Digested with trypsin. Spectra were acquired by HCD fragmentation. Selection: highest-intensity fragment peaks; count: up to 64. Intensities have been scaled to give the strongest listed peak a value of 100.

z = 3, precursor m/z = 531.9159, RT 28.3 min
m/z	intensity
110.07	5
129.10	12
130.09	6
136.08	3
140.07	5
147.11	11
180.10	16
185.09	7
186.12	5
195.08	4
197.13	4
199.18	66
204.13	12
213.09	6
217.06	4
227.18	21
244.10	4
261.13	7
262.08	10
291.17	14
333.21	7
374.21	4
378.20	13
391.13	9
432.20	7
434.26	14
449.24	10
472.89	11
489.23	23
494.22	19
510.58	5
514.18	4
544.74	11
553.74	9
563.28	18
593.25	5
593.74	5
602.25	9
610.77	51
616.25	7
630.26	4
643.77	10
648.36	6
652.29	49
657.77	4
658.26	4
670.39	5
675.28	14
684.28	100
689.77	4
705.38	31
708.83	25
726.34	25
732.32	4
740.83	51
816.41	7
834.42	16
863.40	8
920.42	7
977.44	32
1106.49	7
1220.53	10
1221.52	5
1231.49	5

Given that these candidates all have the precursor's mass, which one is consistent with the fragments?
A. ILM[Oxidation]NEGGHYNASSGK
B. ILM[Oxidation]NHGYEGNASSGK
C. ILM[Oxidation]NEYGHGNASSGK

Best fit: A
b and y ions matched to peaks: 21 for A, 15 for B and 17 for C.

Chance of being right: 0.99
Annotation: 147.11 -> y1, 204.13 -> y2, 291.17 -> y3, 378.20 -> y4, 449.24 -> y5, 563.28 -> y6, 726.34 -> y7, 863.40 -> y8, 432.20 -> y8++, 920.42 -> y9, 977.44 -> y10, 489.23 -> y10++, 1106.49 -> y11, 553.74 -> y11++, 1220.53 -> y12, 610.77 -> y12++, 684.28 -> y13++, 740.83 -> y14++, 494.22 -> y14+++, 227.18 -> b2, 374.21 -> b3, 652.29 -> b12++, 129.10 -> y1-H2O, 130.09 -> y1-NH3, 186.12 -> y2-H2O, 544.74 -> y11-H2O++, 602.25 -> y12-NH3++, 675.28 -> y13-H2O++, 708.83 -> y14-CH4SO++, 732.32 -> y14-NH3++, 643.77 -> b12-NH3++, 199.18 -> a2, 510.58 -> prec-CH4SO+++, 261.13 -> LM[Oxidation] internal, 262.08 -> M[Oxidation]N internal, 391.13 -> M[Oxidation]NE internal, 110.07 -> H immonium, 136.08 -> Y immonium